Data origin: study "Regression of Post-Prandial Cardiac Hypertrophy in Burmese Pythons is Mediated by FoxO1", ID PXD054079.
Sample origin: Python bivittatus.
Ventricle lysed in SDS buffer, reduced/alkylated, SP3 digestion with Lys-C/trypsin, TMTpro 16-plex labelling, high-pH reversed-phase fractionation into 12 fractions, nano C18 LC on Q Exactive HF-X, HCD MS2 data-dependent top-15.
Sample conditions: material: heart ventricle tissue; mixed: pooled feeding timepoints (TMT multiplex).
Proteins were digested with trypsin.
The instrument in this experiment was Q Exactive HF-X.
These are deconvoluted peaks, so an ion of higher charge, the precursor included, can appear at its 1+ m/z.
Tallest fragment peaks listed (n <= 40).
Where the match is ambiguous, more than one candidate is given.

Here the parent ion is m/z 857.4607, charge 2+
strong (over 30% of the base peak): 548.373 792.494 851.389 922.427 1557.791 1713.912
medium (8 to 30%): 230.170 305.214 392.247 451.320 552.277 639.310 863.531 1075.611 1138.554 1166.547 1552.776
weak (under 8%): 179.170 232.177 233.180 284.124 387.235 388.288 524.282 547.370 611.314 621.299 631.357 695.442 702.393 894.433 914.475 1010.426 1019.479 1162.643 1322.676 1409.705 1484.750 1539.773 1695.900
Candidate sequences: {"[TMTpro]-SC[Carbamidomethyl]SPDAPFPK[TMTpro]": "very strong, 99%"}
Chemical formula: C64[13C]14H122N14[15N]4O22S; Share of listed intensity explained: 79%; Bonds covered: 8 of 9; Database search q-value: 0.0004; Source protein: Vitamin D-binding protein (GC, A0A9F5IZV5); Order taken from the database: P4-D5
Peak identities: 548.373 (y2); 1713.912 (precursor); 851.389 (b5); 792.494 (y4); 922.427 (b6); 863.531 (y5); 639.310 (b3); 1166.547 (b8); 392.247 (b1); 1075.611 (y7); 305.214 (tag ion); 552.277 (b2); 1138.554 (a8); 451.320 (y1); 611.314 (a3); 695.442 (y3); 894.433 (a6); 1019.479 (b7); 524.282 (a2); 1162.643 (y8); 621.299 (b3-H2O); 1322.676 (y9); 284.124 (int(PDA))